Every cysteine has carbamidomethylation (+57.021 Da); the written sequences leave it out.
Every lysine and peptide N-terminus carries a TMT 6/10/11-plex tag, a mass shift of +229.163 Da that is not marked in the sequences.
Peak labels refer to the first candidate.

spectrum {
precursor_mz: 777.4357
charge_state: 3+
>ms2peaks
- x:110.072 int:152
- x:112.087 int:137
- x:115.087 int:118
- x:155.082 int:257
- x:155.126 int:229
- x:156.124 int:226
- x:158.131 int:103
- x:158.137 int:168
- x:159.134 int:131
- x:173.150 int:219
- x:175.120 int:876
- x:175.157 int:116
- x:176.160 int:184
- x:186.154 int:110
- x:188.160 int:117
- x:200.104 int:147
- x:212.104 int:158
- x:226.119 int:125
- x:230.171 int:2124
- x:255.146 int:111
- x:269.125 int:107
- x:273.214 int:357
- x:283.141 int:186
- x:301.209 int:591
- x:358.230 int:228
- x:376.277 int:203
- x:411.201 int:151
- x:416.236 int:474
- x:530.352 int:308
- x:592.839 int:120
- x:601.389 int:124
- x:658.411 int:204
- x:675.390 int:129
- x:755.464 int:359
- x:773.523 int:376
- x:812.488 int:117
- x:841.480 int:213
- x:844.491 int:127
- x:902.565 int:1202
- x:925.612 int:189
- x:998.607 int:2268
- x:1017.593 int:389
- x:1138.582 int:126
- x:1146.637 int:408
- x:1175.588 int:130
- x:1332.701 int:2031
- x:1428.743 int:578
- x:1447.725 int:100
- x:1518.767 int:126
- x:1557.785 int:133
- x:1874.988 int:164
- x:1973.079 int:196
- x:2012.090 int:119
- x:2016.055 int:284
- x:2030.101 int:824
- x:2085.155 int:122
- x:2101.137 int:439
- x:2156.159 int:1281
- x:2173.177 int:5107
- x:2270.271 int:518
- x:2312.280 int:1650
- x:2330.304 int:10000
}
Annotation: 112.087 (imm R-17); 175.120 (y(1)); 230.171 (cleaved tag); 273.214 (a(1)); 301.209 (b(1)); 358.230 (b(2)); 592.839 (b(8)^2); 773.523 (y(5)); 902.565 (y(6)); 998.607 (b(6)); 1017.593 (y(7)); 1146.637 (y(8)); 1332.701 (y(10)); 1428.743 (b(10)); 1447.725 (y(11)); 1518.767 (y(12)); 1557.785 (b(11)); 1973.079 (y(14)); 2012.090 (y(15)-18); 2030.101 (y(15)); 2085.155 (b(14)); 2330.304 (precursor)
ID: AGPKADGEEDEVKAAR
Est. probability: 0.99
Mods: only the fixed ones
Formula: C91[13C]12H171N24[15N]3O33
Calculated mass: 2329.2846 Da
Precursor mass error: +0.3 ppm
Bond coverage: 11 of 15
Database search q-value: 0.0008
Taxon: Homo sapiens
Neutral mass: 2329.285 Da
Order taken from the database: P3-K4, G7-E8, V12-A14

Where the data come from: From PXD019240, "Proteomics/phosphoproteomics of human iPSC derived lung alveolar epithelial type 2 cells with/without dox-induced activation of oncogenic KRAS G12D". Origin (species): Homo sapiens. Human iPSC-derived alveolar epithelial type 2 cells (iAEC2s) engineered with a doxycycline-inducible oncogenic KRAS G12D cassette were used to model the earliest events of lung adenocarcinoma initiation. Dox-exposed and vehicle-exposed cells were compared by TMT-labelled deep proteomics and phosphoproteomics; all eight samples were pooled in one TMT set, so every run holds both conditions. Conditions of this sample: strain: iPSC line with NKX2-1 GFP and SFTPC tdTomato reporters; material: iPSC-derived alveolar epithelial type 2 cells; genotype: doxycycline-inducible KRAS G12D in AAVS1; extract: whole proteome; tmt mix: doxycycline vs vehicle. Peptides were produced with trypsin as the protease. The spectra were recorded on Q Exactive HF-X. Where isotope peaks gave a fragment's charge, it was converted to its singly charged m/z.